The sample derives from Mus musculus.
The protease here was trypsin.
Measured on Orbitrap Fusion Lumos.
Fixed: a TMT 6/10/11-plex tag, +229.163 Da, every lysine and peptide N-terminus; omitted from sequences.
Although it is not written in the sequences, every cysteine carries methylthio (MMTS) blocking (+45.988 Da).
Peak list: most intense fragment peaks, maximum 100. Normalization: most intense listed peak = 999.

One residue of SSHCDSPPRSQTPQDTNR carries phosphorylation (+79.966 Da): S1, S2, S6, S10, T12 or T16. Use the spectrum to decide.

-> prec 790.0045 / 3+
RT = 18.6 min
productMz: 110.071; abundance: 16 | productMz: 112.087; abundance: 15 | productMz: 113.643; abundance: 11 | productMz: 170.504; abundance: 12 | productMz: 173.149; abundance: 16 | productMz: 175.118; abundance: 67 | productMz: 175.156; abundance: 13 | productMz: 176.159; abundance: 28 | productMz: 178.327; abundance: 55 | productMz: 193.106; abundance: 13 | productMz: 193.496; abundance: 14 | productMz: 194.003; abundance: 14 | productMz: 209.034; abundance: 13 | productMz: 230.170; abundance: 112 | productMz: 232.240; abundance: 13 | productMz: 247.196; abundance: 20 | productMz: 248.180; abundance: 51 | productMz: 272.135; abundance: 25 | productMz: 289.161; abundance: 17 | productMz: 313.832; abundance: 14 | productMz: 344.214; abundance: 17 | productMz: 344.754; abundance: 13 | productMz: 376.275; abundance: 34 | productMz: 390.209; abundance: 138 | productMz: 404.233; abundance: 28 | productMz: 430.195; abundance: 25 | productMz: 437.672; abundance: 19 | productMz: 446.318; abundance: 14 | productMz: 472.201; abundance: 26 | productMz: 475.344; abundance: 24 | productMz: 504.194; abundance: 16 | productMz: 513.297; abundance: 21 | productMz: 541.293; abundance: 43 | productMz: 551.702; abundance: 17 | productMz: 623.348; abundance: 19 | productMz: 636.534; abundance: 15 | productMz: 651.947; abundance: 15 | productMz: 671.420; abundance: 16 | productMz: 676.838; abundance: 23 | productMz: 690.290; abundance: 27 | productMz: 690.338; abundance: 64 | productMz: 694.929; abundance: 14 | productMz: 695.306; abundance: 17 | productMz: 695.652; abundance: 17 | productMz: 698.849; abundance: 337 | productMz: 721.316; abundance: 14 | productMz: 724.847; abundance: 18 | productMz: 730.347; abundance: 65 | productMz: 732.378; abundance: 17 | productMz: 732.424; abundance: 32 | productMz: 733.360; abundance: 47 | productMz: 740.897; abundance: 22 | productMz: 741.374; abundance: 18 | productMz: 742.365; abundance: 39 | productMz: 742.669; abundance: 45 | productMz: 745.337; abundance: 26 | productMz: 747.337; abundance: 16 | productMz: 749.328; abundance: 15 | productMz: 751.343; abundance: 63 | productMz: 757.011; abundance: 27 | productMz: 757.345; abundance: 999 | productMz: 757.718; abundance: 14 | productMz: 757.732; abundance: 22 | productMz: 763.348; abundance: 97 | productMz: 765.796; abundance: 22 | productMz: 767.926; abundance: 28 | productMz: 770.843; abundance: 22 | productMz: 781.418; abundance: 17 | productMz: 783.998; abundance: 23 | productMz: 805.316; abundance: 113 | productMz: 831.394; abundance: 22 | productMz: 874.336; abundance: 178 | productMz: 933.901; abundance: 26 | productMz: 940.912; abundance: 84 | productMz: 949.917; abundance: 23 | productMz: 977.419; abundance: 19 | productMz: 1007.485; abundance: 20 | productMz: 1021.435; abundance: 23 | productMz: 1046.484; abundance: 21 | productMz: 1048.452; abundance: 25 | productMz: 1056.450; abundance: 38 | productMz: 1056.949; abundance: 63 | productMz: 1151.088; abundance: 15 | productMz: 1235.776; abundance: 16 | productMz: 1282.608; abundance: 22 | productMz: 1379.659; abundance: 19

The modification sits at S6, so the peptide is SSHCDS[+79.9663]PPRSQTPQDTNR. b2 at 404.233, b3 at 541.293 and b5 at 805.316 can be matched with the modification on S6, but not with it on S2. Supporting ion data: y12 2+ at 698.849 and y9 at 1046.484. Fit: S6, not S10. The fragment evidence, b2 at 404.233, b3 at 541.293 and b5 at 805.316, agrees with S6 but not with S1.

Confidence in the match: secure, 99%
Annotated peaks:
757.35 → prec-H3PO4 3+
698.85 → y12 2+
874.34 → b6-H3PO4
390.21 → y3
805.32 → b5
230.17 → whole tag
940.91 → b15-H3PO4 2+
175.12 → y1
730.35 → y6
690.34 → y12-NH3 2+
733.36 → y13-H3PO4 2+
541.29 → b3
404.23 → b2
690.29 → b4
933.90 → y16-H3PO4 2+
1048.45 → b17-H3PO4 2+
272.14 → y2-NH3
784.00 → prec-H2O 3+
1282.61 → y11-NH3
831.39 → y7
770.84 → b12-H3PO4 2+
1046.48 → y9
513.30 → a3
437.67 → b6-H3PO4 2+
1379.66 → y12-NH3
977.42 → y17-H3PO4 2+
289.16 → y2
110.07 → H immonium
112.09 → R-NH3 immonium